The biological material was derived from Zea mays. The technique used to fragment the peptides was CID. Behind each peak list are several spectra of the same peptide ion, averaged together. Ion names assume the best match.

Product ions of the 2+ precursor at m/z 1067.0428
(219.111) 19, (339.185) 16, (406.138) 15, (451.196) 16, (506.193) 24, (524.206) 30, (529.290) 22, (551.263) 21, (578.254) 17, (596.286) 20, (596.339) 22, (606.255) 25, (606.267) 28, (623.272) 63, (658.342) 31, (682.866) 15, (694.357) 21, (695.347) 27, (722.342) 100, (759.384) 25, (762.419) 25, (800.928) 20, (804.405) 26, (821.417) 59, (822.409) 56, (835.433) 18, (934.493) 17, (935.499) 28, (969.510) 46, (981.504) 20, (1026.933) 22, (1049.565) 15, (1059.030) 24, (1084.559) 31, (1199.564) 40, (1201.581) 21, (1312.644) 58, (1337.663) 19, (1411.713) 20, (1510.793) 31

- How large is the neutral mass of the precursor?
  2132.071 Da, the result of (m/z minus 1.00728) times 2.

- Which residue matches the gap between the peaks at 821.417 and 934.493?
  A difference of 113.076 is observed; it matches leucine or isoleucine (L/I), residue mass 113.084.

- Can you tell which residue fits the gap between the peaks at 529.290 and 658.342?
  Here the gap is 129.052, a match for glutamate (E) with its residue mass of 129.043.

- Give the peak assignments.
  722.342: b7 | 623.272: b6 | 821.417: b8 | 1312.644: y12 | 822.409: b8+i | 969.510: y9 | 1199.564: y11 | 1510.793: y14 | 1084.559: y10 | 658.342: y6 | 524.206: b5 | 759.384: y7 | 506.193: b5-H2O | 529.290: y5 | 694.357: a7 | 1411.713: y13 | 219.111: internal AF | 934.493: b9 | 451.196: internal FGM[+15.9949]V

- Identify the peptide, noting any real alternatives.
  TAFGM[+15.9949]VVVIDDPLTEGPDLK
Est. probability: 99%